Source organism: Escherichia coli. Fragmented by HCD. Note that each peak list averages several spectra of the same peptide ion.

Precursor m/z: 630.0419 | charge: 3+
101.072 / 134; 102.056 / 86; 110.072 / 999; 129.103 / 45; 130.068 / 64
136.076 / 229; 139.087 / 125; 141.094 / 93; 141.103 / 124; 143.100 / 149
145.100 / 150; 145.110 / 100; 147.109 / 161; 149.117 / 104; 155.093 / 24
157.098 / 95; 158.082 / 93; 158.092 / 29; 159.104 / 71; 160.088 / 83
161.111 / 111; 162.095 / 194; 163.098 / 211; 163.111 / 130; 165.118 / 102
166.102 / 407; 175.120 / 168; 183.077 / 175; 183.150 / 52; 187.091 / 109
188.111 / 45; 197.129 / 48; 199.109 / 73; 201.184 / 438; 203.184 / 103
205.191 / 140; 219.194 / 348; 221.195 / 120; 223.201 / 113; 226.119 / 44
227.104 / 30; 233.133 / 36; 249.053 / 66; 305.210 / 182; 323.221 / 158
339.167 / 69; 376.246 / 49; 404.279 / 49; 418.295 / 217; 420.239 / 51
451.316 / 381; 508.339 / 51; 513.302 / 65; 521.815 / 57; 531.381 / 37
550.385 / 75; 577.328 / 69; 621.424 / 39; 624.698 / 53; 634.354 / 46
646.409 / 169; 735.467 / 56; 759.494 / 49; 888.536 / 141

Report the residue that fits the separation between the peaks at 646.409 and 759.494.
That is a gap of 113.085, so it matches leucine or isoleucine (L/I) (residue mass 113.084).

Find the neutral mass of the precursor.
M = (m/z − 1.00728) × 3 = 1887.104 Da.

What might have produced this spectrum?
[+304.2054]-LLDLEHQNAVK[+304.2054] (prob. 99%)

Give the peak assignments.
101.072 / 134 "Imm-Q"; 102.056 / 86 "Imm-E"; 110.072 / 999 "Imm-H"; 129.103 / 45 "?"; 130.068 / 64 "?"
136.076 / 229 "?"; 139.087 / 125 "?"; 141.094 / 93 "?"; 141.103 / 124 "?"; 143.100 / 149 "?"
145.100 / 150 "?"; 145.110 / 100 "?"; 147.109 / 161 "?"; 149.117 / 104 "?"; 155.093 / 24 "?"
157.098 / 95 "?"; 158.082 / 93 "?"; 158.092 / 29 "?"; 159.104 / 71 "?"; 160.088 / 83 "?"
161.111 / 111 "?"; 162.095 / 194 "?"; 163.098 / 211 "?"; 163.111 / 130 "?"; 165.118 / 102 "?"
166.102 / 407 "?"; 175.120 / 168 "?"; 183.077 / 175 "?"; 183.150 / 52 "?"; 187.091 / 109 "?"
188.111 / 45 "?"; 197.129 / 48 "?"; 199.109 / 73 "?"; 201.184 / 438 "?"; 203.184 / 103 "?"
205.191 / 140 "?"; 219.194 / 348 "?"; 221.195 / 120 "?"; 223.201 / 113 "?"; 226.119 / 44 "?"
227.104 / 30 "?"; 233.133 / 36 "?"; 249.053 / 66 "?"; 305.210 / 182 "cleaved tag"; 323.221 / 158 "?"
339.167 / 69 "?"; 376.246 / 49 "?"; 404.279 / 49 "?"; 418.295 / 217 "b_1"; 420.239 / 51 "?"
451.316 / 381 "y_1"; 508.339 / 51 "?"; 513.302 / 65 "b_6 2+"; 521.815 / 57 "?"; 531.381 / 37 "b_2"
550.385 / 75 "y_2"; 577.328 / 69 "b_7 2+"; 621.424 / 39 "y_3"; 624.698 / 53 "?"; 634.354 / 46 "b_8 2+"
646.409 / 169 "b_3"; 735.467 / 56 "y_4"; 759.494 / 49 "b_4"; 888.536 / 141 "b_5"

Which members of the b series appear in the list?
b1, b2, b3, b4, b5, b6, b7 and b8.